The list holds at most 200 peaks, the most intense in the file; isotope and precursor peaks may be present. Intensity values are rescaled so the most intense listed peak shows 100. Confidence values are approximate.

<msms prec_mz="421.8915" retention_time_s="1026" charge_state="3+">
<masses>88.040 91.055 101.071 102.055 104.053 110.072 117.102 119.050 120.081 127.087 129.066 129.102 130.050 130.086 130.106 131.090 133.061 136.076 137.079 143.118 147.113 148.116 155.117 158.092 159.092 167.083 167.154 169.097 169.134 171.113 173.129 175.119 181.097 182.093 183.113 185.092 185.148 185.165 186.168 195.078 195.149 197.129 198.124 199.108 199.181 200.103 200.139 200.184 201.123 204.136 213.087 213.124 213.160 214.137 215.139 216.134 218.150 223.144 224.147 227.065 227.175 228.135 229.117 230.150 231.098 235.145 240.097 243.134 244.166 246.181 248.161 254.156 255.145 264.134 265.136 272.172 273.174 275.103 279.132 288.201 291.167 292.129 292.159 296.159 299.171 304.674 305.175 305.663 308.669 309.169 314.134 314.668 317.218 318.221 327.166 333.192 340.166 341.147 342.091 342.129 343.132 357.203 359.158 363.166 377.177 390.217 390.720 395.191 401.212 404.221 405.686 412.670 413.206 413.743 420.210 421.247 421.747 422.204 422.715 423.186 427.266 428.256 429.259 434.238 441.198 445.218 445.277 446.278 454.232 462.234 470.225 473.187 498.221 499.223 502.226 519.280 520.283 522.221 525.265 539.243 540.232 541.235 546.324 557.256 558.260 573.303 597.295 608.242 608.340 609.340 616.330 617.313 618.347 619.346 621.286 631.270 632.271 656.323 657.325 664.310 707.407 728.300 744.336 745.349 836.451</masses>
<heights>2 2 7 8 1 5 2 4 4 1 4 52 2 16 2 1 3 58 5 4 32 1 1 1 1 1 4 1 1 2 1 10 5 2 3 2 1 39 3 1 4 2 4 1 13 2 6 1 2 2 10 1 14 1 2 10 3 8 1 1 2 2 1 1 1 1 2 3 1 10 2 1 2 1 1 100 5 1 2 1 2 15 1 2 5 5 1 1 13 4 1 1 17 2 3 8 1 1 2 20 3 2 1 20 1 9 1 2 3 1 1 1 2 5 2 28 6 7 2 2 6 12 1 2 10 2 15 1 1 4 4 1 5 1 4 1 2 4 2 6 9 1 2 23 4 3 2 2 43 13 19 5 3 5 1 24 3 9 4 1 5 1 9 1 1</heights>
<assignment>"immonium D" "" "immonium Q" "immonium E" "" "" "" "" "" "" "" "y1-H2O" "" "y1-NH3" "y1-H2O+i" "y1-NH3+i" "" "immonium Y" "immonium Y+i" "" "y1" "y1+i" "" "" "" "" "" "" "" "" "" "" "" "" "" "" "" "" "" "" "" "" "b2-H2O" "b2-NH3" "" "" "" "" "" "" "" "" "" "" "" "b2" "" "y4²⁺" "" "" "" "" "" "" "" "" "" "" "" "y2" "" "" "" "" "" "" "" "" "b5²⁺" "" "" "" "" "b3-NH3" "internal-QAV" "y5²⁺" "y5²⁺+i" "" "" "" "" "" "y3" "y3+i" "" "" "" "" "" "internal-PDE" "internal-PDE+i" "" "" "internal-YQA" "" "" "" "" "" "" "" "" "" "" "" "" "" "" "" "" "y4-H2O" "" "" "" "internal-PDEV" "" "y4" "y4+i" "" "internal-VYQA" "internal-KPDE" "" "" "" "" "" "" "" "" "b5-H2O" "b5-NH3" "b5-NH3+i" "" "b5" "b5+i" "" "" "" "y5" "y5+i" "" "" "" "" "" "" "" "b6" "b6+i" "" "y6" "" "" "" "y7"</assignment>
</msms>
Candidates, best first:
1. SKPDEVYQAVK, probability 0.99
Bond coverage: 8 of 10 | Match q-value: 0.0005 | Observed mass: 1262.653 Da | Order taken from the database: S1-K2, P3-D4

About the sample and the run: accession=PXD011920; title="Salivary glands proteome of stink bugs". Conditions of this sample: material: salivary glands (mature females); extract: soluble protein, trypsin digest. Proteolysis was carried out with trypsin. Data acquired on Q Exactive Plus.